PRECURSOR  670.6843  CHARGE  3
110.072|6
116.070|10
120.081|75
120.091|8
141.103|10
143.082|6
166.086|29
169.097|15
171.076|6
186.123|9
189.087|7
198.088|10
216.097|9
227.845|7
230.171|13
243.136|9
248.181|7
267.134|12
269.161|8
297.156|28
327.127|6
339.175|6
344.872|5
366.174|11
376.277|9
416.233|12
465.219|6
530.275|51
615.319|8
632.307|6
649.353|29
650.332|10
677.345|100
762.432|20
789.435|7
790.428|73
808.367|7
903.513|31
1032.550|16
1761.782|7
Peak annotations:
166.09  y1+
267.13  y2+
416.23  b2+
530.28  b3+
677.35  b4+
790.43  b5+
903.51  b6+
1032.55  b7+
632.31  y6-H2O+
649.35  a4+
762.43  a5+
141.10  internal PA-CO
169.10  internal PA
171.08  internal ST-H2O
189.09  internal ST
198.09  internal NT-H2O
216.10  internal NT
297.16  internal PAQ
120.08  imm. F
230.17  intact tag
Top candidate: [TMT6plex]-ADNFLLENTLPAQSTF [very high, 99%]
Modifications: a TMT 6/10/11-plex tag on the N-terminus
Formula: C88[13C]4H141N20[15N]O29
Share of listed intensity explained: 78%
From protein: Complement C5 (C5, P01031)
Protein positions: 1171-1186
Neutral mass: 2009.031 Da
Termini: one end was not made by the enzyme

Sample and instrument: The sample was sourced from Homo sapiens. Experimental condition: material: vitreous humor. Protein digestion was performed with trypsin. Acquisition details: instrument Orbitrap Exploris 480, fragmentation HCD.